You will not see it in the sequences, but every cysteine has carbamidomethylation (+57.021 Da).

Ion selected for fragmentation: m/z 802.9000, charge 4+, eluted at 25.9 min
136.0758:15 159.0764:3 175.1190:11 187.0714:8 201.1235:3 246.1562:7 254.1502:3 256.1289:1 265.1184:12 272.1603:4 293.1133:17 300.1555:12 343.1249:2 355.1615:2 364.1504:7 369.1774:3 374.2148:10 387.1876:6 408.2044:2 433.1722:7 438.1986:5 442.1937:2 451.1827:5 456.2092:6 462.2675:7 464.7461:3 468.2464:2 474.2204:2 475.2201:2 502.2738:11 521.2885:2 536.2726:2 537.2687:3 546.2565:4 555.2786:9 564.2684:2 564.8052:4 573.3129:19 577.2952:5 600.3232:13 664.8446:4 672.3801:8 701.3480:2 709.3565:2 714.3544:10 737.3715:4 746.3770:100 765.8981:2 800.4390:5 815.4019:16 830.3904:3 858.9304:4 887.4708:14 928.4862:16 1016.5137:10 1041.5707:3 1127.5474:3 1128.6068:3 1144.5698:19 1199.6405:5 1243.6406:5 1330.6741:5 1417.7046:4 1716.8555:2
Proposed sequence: M(ox)QGYMKHATKTAKDALSSVQESQVAQQAR, uncertain / MQGYM(ox)KHATKTAKDALSSVQESQVAQQAR, uncertain
Positional isomers that this scan does not fully resolve.
Protein match: Apolipoprotein C-III (APOC3, P02656)
Ion assignments (first sequence): 1144.57 is y10; 573.31 is y5; 136.08 is imm. Y; 887.47 is y8; 300.16 is internal DAL; 175.12 is y1; 502.27 is y4; 1016.51 is y9; 374.21 is y3; 672.38 is y6; 246.16 is y2; 387.19 is internal DALS; 1330.67 is y12; 800.44 is y7; 1243.64 is y11; 858.93 is y16^2; 1417.70 is y13; 272.16 is internal ALS; 1127.55 is y10-17; 254.15 is internal ALS-18; 709.36 is y13^2; 1716.86 is y16; 765.90 is y14^2

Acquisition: Taxon: Homo sapiens. Sample conditions: material: blood plasma; clinical group: obesity; extract: undepleted plasma digest. The technique used to fragment the peptides was HCD.